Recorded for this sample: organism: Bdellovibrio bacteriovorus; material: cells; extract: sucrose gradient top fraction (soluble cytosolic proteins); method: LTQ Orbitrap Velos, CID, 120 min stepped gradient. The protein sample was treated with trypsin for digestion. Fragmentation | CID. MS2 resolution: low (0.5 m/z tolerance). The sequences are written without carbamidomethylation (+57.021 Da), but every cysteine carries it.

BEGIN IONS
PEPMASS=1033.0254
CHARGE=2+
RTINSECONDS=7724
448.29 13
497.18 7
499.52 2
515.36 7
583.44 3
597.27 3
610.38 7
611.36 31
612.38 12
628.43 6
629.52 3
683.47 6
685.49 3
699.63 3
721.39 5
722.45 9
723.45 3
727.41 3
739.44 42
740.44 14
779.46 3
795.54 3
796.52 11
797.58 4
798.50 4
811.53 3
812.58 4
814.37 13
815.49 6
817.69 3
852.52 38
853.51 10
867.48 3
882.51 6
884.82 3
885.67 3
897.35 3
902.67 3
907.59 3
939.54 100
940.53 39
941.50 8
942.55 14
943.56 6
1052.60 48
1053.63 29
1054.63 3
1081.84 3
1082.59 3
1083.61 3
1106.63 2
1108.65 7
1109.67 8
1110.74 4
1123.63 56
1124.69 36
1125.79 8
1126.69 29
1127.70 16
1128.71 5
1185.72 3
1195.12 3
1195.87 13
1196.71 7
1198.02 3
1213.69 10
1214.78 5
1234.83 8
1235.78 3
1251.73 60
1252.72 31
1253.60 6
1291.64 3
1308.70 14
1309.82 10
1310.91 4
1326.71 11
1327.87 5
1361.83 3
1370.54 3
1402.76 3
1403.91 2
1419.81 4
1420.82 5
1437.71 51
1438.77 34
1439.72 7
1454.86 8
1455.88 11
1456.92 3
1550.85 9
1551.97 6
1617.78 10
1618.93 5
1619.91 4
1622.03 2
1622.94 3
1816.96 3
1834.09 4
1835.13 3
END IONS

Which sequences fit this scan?
1. LSQDALWQALSLQYSEGR (prob. 99%)

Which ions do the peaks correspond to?
* 939.54 = y8
* 1251.73 = y11
* 1123.63 = y10
* 1437.71 = y12
* 1052.60 = y9
* 739.44 = y6
* 940.53 = y8 isotope
* 852.52 = y7
* 1124.69 = y10 isotope
* 1438.77 = y12 isotope
* 611.36 = y5
* 1252.72 = y11 isotope
* 1126.69 = b10
* 1053.63 = y9 isotope
* 1127.70 = b10 isotope
* 740.44 = y6 isotope
* 1308.70 = b12-H2O
* 942.55 = b8
* 448.29 = y4
* 814.37 = b7
* 612.38 = y5 isotope
* 796.52 = b7-H2O
* 1326.71 = b12
* 1309.82 = b12-H2O isotope
* 853.51 = y7 isotope
* 1213.69 = b11
* 1617.78 = b14
* 722.45 = y6-NH3
* 1550.85 = y13
* 1454.86 = b13
* 1109.67 = b10-NH3
* 610.38 = b6-H2O
* 515.36 = b5
* 1108.65 = b10-H2O
* 943.56 = b8 isotope
* 1551.97 = y13 isotope
* 815.49 = b7 isotope
* 628.43 = b6
* 721.39 = y6-H2O
* 1618.93 = b14 isotope
* 1214.78 = b11 isotope
* 1327.87 = b12 isotope
* 1420.82 = y12-NH3
* 1110.74 = b10-NH3 isotope
* 1834.09 = b16
* 1419.81 = y12-H2O
* 1816.96 = b16-NH3
* 1185.72 = a11
* 723.45 = y6-NH3 isotope
* 1835.13 = b16 isotope
* 629.52 = b6 isotope
* 811.53 = y14++
* 1106.63 = y10-NH3
* 1622.03 = y14

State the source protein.
Adventurous gliding motility protein U (agmU, Q6MMZ1, Bdellovibrio bacteriovorus), residues 632 to 649.

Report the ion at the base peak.
Ion: y8. m/z: 939.54. Corresponds to the last 8 residues (SLQYSEGR), charge 1+.

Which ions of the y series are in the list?
y4, y5, y6, y7, y8, y9, y10, y11, y12, y13 and y14.